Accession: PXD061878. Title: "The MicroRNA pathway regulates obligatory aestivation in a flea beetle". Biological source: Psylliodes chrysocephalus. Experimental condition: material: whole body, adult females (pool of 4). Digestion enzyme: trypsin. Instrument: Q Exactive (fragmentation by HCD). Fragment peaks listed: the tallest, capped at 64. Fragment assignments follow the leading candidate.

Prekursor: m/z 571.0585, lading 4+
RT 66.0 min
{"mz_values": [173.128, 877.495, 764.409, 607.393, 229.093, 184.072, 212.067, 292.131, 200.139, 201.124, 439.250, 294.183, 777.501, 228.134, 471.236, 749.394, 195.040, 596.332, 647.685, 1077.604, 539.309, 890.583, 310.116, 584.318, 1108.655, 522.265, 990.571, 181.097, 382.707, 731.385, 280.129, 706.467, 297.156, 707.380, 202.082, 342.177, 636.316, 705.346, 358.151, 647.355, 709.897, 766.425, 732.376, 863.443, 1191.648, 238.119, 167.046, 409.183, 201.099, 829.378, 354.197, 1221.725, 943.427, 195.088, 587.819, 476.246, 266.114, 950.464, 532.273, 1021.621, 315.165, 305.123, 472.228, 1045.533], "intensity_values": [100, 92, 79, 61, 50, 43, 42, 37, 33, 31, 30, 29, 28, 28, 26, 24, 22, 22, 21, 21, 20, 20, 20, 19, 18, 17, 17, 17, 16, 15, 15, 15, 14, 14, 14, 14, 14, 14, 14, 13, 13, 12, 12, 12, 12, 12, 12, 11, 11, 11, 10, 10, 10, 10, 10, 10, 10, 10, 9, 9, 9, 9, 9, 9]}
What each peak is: 877.495: y7, 764.409: y6, 229.093: b2, 212.067: b2-NH3, 439.250: y7^2+, 294.183: y2, 471.236: int(LGHY), 596.332: y10^2+, 647.685: y17^3+ isotope, 1077.604: y9, 539.309: y9^2+, 310.116: int(DGH), 990.571: y8, 382.707: y6^2+, 297.156: int(INS-H2O), 707.380: y5, 342.177: b3, 358.151: int(GHY), 647.355: y17^3+, 709.897: y12^2+, 766.425: y13^2+, 863.443: b8, 1191.648: y10, 409.183: int(DGHV), 201.099: a2, 354.197: y5^2+, 587.819: y10-NH3^2+, 315.165: int(INS)
Proposed sequence: NNIDGHVININSILGHYIFK - 0.99
Mods: none
Precursor mass error: +1.5 ppm
Backbone bonds with an ion: 11 of 19
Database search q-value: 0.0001
Neutral mass: 2280.205 Da
Probable second peptide in the scan: SIYQLSMLAVPHLIK (3+, m/z 571.66): 201.124: b2, 607.393: y5, 777.501: y7, 890.583: y8, 1021.621: y9, 1108.655: y10